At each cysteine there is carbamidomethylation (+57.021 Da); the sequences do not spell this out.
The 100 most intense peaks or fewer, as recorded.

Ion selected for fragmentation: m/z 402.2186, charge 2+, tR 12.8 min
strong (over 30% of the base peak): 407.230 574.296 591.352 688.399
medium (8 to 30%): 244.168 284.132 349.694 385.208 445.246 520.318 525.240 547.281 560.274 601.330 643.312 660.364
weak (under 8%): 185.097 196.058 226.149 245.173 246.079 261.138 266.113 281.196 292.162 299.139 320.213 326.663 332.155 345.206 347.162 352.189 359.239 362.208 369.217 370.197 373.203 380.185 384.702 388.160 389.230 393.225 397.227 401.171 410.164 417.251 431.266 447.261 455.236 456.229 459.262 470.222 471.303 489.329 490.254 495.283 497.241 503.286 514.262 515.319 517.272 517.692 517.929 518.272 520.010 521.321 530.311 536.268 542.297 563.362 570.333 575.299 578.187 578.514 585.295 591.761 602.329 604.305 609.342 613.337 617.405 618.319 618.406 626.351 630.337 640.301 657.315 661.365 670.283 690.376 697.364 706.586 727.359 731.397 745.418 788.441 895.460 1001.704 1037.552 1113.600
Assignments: 244.168 (y(2)), 245.173 (y(2) iso1), 266.113 (b(3)-H2O), 407.230 (y(3)), 445.246 (int(PAIY)), 503.286 (y(4)-NH3), 520.318 (y(4)), 521.321 (y(4) iso1), 542.297 (int(PAIYP)), 560.274 (b(5)), 591.352 (y(5)), 657.315 (b(6)), 688.399 (y(6))
Likeliest peptide: DPAIYPK (prob. 99%)
Elemental formula: C38H58N8O11 | Theoretical neutral mass: 802.4225 Da | Mass error: +0.2 ppm | Intensity explained: 46% | Cleavages seen: 6 of 6 | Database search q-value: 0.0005 | Measured neutral mass: 802.423 Da

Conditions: Species sampled: Phytophthora nicotianae. Sample conditions: material: zoospore flagella membrane fraction; time: zoospore stage; medium: V8 liquid medium, then 2% water agar for 7 days, zoospores released in water; extract: membrane-enriched (Mem-PER), SDS-PAGE gel band in-gel tryptic digest. Digest: trypsin. Instrument = timsTOF Pro.